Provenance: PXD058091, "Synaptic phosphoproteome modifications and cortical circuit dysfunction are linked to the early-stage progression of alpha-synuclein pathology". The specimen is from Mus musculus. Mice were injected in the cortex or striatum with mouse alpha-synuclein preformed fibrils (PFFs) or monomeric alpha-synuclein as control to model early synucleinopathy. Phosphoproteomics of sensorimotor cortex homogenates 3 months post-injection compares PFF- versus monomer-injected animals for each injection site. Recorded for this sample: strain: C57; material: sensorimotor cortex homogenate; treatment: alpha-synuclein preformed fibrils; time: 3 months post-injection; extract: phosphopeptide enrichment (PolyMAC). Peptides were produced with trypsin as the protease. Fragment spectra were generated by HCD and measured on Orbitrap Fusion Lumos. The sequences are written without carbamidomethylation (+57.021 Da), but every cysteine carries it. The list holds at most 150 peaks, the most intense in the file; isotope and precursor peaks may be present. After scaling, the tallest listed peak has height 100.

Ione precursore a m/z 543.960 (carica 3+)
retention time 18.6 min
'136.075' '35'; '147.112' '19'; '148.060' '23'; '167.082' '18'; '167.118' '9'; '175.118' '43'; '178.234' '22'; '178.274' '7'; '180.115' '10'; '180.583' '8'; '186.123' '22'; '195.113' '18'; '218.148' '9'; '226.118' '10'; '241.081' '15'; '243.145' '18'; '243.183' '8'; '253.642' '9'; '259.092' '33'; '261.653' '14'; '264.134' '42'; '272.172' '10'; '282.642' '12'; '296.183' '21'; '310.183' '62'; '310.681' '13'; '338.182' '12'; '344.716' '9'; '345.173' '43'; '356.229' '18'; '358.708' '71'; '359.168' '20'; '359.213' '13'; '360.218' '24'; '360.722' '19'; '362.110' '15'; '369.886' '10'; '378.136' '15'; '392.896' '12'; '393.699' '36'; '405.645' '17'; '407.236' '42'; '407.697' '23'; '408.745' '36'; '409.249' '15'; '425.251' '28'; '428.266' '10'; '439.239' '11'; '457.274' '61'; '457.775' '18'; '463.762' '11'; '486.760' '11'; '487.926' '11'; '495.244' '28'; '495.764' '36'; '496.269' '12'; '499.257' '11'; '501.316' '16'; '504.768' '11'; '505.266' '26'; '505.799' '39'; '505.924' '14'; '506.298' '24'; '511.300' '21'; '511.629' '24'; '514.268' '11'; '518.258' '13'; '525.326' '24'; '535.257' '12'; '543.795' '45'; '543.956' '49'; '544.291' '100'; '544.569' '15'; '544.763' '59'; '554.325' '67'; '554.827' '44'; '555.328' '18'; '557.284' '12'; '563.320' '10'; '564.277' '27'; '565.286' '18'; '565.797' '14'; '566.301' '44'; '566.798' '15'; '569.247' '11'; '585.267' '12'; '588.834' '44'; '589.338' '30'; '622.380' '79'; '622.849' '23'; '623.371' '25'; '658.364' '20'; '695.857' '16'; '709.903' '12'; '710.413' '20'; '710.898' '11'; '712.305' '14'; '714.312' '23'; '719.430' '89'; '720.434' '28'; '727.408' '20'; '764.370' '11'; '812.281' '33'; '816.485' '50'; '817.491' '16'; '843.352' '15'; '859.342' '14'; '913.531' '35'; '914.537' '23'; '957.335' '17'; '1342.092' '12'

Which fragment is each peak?
y1 +R 175.118
y3 +PR 428.266
y4 +P 525.326
y5 +P 622.380
y6 +P 719.430
y6^2+ 360.218
y7 +P 816.485
y7^2+ 408.745
y8 +P 913.531
y8^2+ 457.274
y9^2+ +P 505.799
y10^2+ +P 554.325
b4 356.229
b7^2+ +S[Phospho]PP 359.168
b8^2+ +P 407.697
y11-98^2+ 588.834
y14-98^2+ 709.903
b5-98 425.251
b6-98^2+ 261.653
b7-98^2+ 310.183
b8-98^2+ 358.708
b9-98^2+ 407.236
parent-98^3+ 511.300
parent^3+ 543.956
internal PP-28 167.118
internal GK 186.123
internal PP 195.113
internal GGK 243.145
internal S[Phospho]PP 362.110
b7-98^2+ isotope 310.681
b8-98^2+ isotope 359.213
y6^2+ isotope 360.722
y7^2+ isotope 409.249
y8^2+ isotope 457.775
y9^2+ isotope 506.298
y10^2+ isotope 554.827
y10^2+ 2nd isotope 555.328
y11-98^2+ isotope 589.338
y6 isotope 720.434
y7 isotope 817.491
y8 isotope 914.537

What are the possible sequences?
IGGKS[Phospho]PPPPPPPPRR
Conf.: confident